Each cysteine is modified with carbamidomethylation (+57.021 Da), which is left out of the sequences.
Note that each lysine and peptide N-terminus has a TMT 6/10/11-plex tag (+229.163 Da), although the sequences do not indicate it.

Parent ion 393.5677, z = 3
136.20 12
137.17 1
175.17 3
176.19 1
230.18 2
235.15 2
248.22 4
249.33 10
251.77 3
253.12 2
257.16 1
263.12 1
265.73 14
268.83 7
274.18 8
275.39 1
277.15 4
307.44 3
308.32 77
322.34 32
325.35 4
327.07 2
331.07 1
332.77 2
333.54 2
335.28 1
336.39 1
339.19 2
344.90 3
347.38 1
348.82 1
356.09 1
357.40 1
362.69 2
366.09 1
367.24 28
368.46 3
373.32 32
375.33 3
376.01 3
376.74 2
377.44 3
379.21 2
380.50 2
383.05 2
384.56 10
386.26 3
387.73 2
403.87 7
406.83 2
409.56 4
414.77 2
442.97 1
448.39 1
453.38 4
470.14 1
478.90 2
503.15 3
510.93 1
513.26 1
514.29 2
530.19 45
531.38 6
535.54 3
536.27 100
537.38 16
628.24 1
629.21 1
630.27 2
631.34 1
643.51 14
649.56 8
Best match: HYIYVVR
ID confidence: confident
Mass error: +0.2 ppm | Intensity explained: 63% | Backbone bonds with an ion: 6 of 6 | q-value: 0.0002 | Species: Homo sapiens | Residues whose order the peaks leave open: none
Fragment matches: 175.17 [y1+], 274.18 [y2+], 373.32 [y3+], 536.27 [y4+], 268.83 [y4++], 649.56 [y5+], 325.35 [y5++], 367.24 [b1+], 530.19 [b2+], 265.73 [b2++], 643.51 [b3+], 322.34 [b3++], 403.87 [b4++], 453.38 [b5++], 136.20 [Y immonium], 531.38 [b2+ iso1], 537.38 [y4+ iso1]

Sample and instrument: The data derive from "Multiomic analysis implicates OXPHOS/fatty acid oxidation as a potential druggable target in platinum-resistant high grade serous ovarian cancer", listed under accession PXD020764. Sample organism: Homo sapiens. Digestion of the proteins employed trypsin. Data were collected with CID fragmentation on Orbitrap Fusion. MS2 resolution: low (0.5 m/z tolerance).